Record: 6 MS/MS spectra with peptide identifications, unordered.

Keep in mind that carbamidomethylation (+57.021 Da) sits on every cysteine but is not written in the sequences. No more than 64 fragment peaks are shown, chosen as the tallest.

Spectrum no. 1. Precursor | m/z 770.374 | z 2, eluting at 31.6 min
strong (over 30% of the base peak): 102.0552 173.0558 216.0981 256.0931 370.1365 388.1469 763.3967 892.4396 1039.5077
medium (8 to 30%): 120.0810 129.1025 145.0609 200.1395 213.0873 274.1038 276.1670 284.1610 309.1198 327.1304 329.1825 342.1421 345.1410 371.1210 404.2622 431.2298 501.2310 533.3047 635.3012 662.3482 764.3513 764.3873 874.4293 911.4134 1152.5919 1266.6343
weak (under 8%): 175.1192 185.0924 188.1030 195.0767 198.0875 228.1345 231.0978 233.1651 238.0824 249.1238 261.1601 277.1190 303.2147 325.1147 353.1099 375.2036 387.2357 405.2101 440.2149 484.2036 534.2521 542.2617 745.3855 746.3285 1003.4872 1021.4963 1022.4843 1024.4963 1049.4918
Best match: [+43.0058]-ETNLFETEETRK, probability 99%
Share of listed intensity explained: 79%
Source protein: Lysine--tRNA ligase (KARS1, Q15046)
Protein's organism: Homo sapiens
Labelled peaks: {"303.2147": "y2 +RK", "404.2622": "y3 +T", "533.3047": "y4 +E", "662.3482": "y5 +E", "763.3967": "y6 +T", "892.4396": "y7 +E", "1039.5077": "y8 +F", "1152.5919": "y9 +L", "1266.6343": "y10 +N", "173.0558": "b1 +[+43.0058]-E", "274.1038": "b2 +T", "388.1469": "b3 +N", "501.2310": "b4 +L", "129.1025": "y1-H2O", "387.2357": "y3-NH3", "745.3855": "y6-H2O", "874.4293": "y7-H2O", "1021.4963": "y8-H2O", "1022.4843": "y8-NH3", "256.0931": "b2-H2O", "370.1365": "b3-H2O", "371.1210": "b3-NH3", "484.2036": "b4-NH3", "145.0609": "a1", "188.1030": "int TN-CO", "198.0875": "int TN-H2O", "200.1395": "int NL-CO", "213.0873": "int ET-H2O", "216.0981": "int TN", "228.1345": "int NL", "231.0978": "int ET", "233.1651": "int LF-CO", "249.1238": "int FE-CO", "261.1601": "int LF", "277.1190": "int FE", "329.1825": "int TNL", "375.2036": "int NLF", "102.0552": "imm. E", "120.0810": "imm. F"}

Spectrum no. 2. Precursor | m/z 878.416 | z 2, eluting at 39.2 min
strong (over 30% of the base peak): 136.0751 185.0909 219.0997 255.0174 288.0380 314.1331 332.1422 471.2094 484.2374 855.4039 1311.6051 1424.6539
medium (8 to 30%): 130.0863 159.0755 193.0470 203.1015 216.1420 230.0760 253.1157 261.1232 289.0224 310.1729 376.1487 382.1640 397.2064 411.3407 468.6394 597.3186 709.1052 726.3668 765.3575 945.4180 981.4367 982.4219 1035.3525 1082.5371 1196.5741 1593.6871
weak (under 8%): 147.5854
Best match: TTEIDNNIEQ[+0.9840]ISSYK, probability 99%
Share of listed intensity explained: 60%
Source protein: Keratin, type I cytoskeletal 10 (KRT10, P13645)
Protein's organism: Homo sapiens
Labelled peaks: {"310.1729": "y2 +YK", "397.2064": "y3 +S", "484.2374": "y4 +S", "597.3186": "y5 +I", "726.3668": "y6 +Q[+0.9840]", "855.4039": "y7 +E", "1082.5371": "y9 +NI", "1196.5741": "y10 +N", "1311.6051": "y11 +D", "1424.6539": "y12 +I", "203.1015": "b2 +TT", "332.1422": "b3 +E", "130.0863": "y1-NH3", "185.0909": "b2-H2O", "314.1331": "b3-H2O", "230.0760": "int DN", "136.0751": "imm. Y"}

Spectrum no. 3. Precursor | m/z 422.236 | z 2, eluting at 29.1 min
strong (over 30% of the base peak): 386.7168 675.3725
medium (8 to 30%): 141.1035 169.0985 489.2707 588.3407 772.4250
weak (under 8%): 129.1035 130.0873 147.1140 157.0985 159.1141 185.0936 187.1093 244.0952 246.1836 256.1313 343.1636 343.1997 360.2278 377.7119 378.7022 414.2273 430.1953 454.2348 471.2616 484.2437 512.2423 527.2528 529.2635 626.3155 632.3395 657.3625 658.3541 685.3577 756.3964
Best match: APSVENVK, probability 99%
Share of listed intensity explained: 93%
Source protein: Protein phosphatase 1A (PPM1A, P35813)
Protein's organism: Homo sapiens
Labelled peaks: {"147.1140": "y1 +K", "246.1836": "y2 +V", "360.2278": "y3 +N", "489.2707": "y4 +E", "588.3407": "y5 +V", "675.3725": "y6 +S", "772.4250": "y7 +P", "386.7168": "y7(2+)", "169.0985": "b2 +AP", "256.1313": "b3 +S", "484.2437": "b5 +VE", "129.1035": "y1-H2O", "130.0873": "y1-NH3", "343.1997": "y3-NH3", "471.2616": "y4-H2O", "657.3625": "y6-H2O", "377.7119": "y7-H2O(2+)", "141.1035": "a2", "157.0985": "int PS-CO", "159.1141": "int SV-CO", "185.0936": "int PS", "187.1093": "int SV", "244.0952": "int EN", "343.1636": "int VEN", "430.1953": "int SVEN", "527.2528": "int PSVEN", "626.3155": "int PSVENV"}

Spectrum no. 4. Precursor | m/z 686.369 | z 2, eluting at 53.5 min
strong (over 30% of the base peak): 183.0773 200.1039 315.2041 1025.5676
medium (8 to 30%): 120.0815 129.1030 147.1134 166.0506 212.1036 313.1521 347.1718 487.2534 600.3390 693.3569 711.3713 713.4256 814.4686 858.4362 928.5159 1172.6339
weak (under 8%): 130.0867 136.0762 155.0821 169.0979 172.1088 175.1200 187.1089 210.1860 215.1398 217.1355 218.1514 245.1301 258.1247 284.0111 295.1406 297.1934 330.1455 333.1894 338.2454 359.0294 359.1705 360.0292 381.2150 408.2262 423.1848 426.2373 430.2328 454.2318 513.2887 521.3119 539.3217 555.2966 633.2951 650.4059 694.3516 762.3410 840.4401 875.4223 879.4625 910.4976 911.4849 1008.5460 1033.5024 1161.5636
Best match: AQFPNTLLGDPAK, probability 99%
Share of listed intensity explained: 78%
Source protein: Potassium voltage-gated channel subfamily A member 5 (KCNA5, P22460)
Protein's organism: Homo sapiens
Labelled peaks: {"147.1134": "y1 +K", "218.1514": "y2 +A", "315.2041": "y3 +P", "430.2328": "y4 +D", "487.2534": "y5 +G", "600.3390": "y6 +L", "713.4256": "y7 +L", "814.4686": "y8 +T", "928.5159": "y9 +N", "1025.5676": "y10 +P", "513.2887": "y10(2+)", "1172.6339": "y11 +F", "200.1039": "b2 +AQ", "347.1718": "b3 +F", "129.1030": "y1-H2O", "130.0867": "y1-NH3", "297.1934": "y3-H2O", "910.4976": "y9-H2O", "911.4849": "y9-NH3", "1008.5460": "y10-NH3", "183.0773": "b2-NH3", "330.1455": "b3-NH3", "172.1088": "a2", "169.0979": "int PA", "212.1036": "int PN", "215.1398": "int TL", "217.1355": "int FP-CO", "245.1301": "int FP", "295.1406": "int PNT-H2O", "313.1521": "int PNT", "359.1705": "int FPN", "426.2373": "int PNTL", "539.3217": "int PNTLL", "120.0815": "imm. F"}

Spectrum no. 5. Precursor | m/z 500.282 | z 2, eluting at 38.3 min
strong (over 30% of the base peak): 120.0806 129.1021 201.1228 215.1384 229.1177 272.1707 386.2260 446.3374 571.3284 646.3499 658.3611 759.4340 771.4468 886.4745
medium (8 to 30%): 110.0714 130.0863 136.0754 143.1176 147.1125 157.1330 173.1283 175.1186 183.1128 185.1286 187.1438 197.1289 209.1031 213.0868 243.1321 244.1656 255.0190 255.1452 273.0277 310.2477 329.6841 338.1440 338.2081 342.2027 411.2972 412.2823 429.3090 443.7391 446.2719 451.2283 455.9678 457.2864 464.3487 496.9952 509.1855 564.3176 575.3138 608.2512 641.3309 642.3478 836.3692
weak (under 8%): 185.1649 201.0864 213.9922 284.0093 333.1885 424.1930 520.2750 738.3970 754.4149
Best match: LDLSNGKPR, probability 99%
Share of listed intensity explained: 40%
Source protein: T-complex protein 1 subunit alpha (TCP1, P17987)
Protein's organism: Homo sapiens
Labelled peaks: {"175.1186": "y1 +R", "272.1707": "y2 +P", "457.2864": "y4 +GK", "571.3284": "y5 +N", "658.3611": "y6 +S", "329.6841": "y6(2+)", "771.4468": "y7 +L", "386.2260": "y7(2+)", "886.4745": "y8 +D", "443.7391": "y8(2+)", "229.1177": "b2 +LD", "342.2027": "b3 +L", "255.1452": "y2-NH3", "641.3309": "y6-NH3", "754.4149": "y7-NH3", "201.1228": "a2"}

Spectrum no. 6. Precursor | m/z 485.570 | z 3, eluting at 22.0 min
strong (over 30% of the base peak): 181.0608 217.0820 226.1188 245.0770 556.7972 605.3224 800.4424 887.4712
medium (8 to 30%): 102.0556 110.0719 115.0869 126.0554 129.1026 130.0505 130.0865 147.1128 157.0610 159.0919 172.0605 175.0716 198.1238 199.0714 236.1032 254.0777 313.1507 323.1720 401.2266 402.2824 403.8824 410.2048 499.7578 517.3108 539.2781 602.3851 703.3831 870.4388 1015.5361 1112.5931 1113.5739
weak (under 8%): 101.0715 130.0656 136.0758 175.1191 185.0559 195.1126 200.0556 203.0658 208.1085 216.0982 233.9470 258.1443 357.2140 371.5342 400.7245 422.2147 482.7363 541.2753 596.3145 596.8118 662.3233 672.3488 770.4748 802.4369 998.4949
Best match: DEPPQSPWDRVK isolated at M+1, probability 90%
Share of listed intensity explained: 67%
Source protein: Apolipoprotein A-I (APOA1, P02647)
Protein's organism: Homo sapiens
Labelled peaks: {"147.1128": "y1 +K", "402.2824": "y3 +RV", "517.3108": "y4 +D", "703.3831": "y5 +W", "800.4424": "y6 +P", "400.7245": "y6(2+)", "887.4712": "y7 +S", "1015.5361": "y8 +Q", "1112.5931": "y9 +P", "556.7972": "y9(2+)", "371.5342": "y9(3+)", "605.3224": "y10(2+) +P", "403.8824": "y10(3+)", "245.0770": "b2 +DE", "129.1026": "y1-H2O", "130.0865": "y1-NH3", "499.7578": "y8-NH3(2+)", "596.3145": "y10-H2O(2+)", "596.8118": "y10-NH3(2+)", "217.0820": "a2", "195.1126": "int PP", "198.1238": "int PQ-CO", "216.0982": "int QS", "226.1188": "int PQ", "313.1507": "int PQS", "323.1720": "int PPQ", "410.2048": "int PPQS", "101.0715": "imm. Q", "102.0556": "imm. E", "159.0919": "imm. W", "401.2266": "y6(2+) M+1"}

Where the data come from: The sample was obtained from Homo sapiens. Fragmented by HCD.